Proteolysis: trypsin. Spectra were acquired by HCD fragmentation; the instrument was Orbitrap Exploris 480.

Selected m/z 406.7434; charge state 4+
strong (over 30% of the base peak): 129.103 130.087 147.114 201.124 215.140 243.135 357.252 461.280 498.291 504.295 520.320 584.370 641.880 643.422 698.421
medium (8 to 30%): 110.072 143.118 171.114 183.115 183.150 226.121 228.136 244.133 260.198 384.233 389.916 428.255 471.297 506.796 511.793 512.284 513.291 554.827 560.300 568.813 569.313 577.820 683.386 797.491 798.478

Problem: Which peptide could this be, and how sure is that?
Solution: LEVDKGGKVNINPLK (99%)

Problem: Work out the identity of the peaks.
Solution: y(1) +K at 147.114 | y(2) +L at 260.198 | y(3) +P at 357.252 | y(4) +N at 471.297 | y(6) +NI at 698.421 | y(7) +V at 797.491 | y(10)(2+) +GGK at 520.320 | y(11)(3+) +K at 389.916 | y(12)(2+) +D at 641.880 | y(12)(3+) at 428.255 | y(13)(3+) +V at 461.280 | y(14)(3+) +E at 504.295 | b(2) +LE at 243.135 | y(1)-H2O at 129.103 | y(1)-NH3 at 130.087 | b(10)-H2O(2+) at 511.793 | b(10)-NH3(2+) at 512.284 | a(2) at 215.140 | internal NI at 228.136 | internal DK at 244.133